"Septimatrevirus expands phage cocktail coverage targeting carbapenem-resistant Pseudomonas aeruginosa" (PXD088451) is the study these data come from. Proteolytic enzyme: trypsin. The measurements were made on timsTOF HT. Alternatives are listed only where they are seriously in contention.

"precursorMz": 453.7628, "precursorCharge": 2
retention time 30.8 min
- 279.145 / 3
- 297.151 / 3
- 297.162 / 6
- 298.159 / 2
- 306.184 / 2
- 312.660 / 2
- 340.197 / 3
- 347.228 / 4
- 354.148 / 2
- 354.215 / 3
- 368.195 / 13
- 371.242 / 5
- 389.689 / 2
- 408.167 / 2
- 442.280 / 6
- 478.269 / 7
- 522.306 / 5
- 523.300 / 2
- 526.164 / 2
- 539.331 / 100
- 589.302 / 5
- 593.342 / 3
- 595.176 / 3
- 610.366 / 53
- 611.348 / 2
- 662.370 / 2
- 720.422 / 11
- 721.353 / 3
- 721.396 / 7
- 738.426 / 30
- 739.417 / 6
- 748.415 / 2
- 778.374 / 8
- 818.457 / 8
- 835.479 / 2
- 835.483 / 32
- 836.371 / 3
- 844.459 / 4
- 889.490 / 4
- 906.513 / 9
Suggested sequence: APQAPAPVR (99%)
PTMs: none
Formula: C40H67N13O11
Monoisotopic mass: 905.5083 Da
Precursor error: +3.0 ppm
Bonds covered: 6 of 8
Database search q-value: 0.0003
Neutral mass: 905.511 Da
Fragment assignments:
y3: 371.242
y4: 442.280
y5: 539.331
y6: 610.366
y7: 738.426
y8: 835.479
b3: 297.151
b4: 368.195
y3-NH3: 354.215
y5-NH3: 522.306
y6-NH3: 593.342
y7-NH3: 721.396
y8-NH3: 818.457
b3-H2O: 279.145
a4: 340.197
precursor: 906.513